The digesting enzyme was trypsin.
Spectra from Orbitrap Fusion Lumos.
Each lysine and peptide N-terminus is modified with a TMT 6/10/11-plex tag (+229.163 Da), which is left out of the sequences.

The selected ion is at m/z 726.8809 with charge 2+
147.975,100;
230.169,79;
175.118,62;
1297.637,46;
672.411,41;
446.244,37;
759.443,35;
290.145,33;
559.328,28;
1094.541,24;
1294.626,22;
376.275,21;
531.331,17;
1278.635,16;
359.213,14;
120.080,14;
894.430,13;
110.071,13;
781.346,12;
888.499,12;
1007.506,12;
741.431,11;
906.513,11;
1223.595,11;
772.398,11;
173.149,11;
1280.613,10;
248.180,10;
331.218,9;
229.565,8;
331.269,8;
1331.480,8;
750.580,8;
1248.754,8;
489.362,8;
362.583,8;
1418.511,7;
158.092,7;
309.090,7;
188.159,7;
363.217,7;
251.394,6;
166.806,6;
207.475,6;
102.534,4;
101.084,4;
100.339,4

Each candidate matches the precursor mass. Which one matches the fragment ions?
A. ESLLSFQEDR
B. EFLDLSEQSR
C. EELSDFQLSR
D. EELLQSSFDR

Best fit: A

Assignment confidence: 0.99
Annotation:
ion	m/z
Imm-F	120.080
y1-NH3	158.092
y1	175.118
tag ion	230.169
y2	290.145
a1	331.218
b1	359.213
b2	446.244
a3	531.331
b3	559.328
b4	672.411
b5-H2O	741.431
b5	759.443
y6	781.346
b6-H2O	888.499
y7	894.430
b6	906.513
y8	1007.506
y9	1094.541
b9	1278.635